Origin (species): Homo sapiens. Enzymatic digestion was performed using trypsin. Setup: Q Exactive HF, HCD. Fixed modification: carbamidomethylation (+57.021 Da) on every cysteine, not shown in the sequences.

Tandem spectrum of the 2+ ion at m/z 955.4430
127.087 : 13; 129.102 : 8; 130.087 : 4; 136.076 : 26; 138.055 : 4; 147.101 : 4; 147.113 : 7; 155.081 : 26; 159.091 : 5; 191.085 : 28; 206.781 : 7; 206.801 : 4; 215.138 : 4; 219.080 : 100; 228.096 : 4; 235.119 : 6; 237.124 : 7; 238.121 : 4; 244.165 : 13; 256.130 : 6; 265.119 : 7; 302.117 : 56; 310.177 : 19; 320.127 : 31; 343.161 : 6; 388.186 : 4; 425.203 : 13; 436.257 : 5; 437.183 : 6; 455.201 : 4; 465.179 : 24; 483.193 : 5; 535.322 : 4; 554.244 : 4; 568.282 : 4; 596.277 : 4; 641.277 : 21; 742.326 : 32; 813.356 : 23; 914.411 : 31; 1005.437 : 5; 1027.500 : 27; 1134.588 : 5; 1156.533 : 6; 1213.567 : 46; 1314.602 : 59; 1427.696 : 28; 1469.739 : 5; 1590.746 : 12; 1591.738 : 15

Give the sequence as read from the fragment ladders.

The precursor's neutral mass is 1908.871 Da, given m/z 955.4430 and charge 2+.

The y-ion series, read from the C-terminus, with a start of 19.018 (water plus a proton):
y1 147.113: +128.095 = K
y2 310.177: +163.064 = Y
y3 425.203: +115.026 = D
y4 554.244: +129.041 = E
y5 641.277: +87.033 = S
y6 742.326: +101.049 = T
y7 813.356: +71.030 = A
y8 914.411: +101.055 = T
y9 1027.500: +113.089 = L/I
y10 1156.533: +129.033 = E
y11 1213.567: +57.034 = G
y12 1314.602: +101.035 = T
y13 1427.696: +113.094 = L/I
y14 1590.746: +163.050 = Y
Last y -> MH+ (whole peptide): 319.13 = a gap that this step does not resolve

The b-ion series, read from the N-terminus, with a start of 1.007 (one proton):
b2 219.080: +218.073 = perhaps A + M(+15.99), or M + S (order unknown)
b3 320.127: +101.047 = T
b4 483.193: +163.066 = Y
b5 596.277: +113.084 = L/I

These singly charged ions give only part of the sequence: [gap 218.073]TYLTGELTATSEDYK. Leu and Ile weigh the same, so both are written L.

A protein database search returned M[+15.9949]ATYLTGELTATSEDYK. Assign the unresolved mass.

The gap of 218.073 is M[+15.9949]A, calculated 218.073.
The whole peptide comes to 1908.866 Da, against 1908.871 measured.

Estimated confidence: very strong
Ions assigned: 219.080 b2, 1314.602 y12, 302.117 b3-H2O, 1213.567 y11, 742.326 y6, 320.127 b3, 914.411 y8, 1427.696 y13, 191.085 a2, 1027.500 y9, 136.076 imm(Y), 155.081 b2-CH4SO, 465.179 b4-H2O, 813.356 y7, 641.277 y5, 310.177 y2, 1591.738 y14+i, 425.203 y3, 1590.746 y14, 129.102 y1-H2O, 265.119 int. TY, 237.124 int. TY-CO, 147.113 y1, 1156.533 y10, 256.130 b3-CH4SO, 483.193 b4, 596.277 b5, 568.282 a5, 554.244 y4, 130.087 y1-NH3, 215.138 int. LT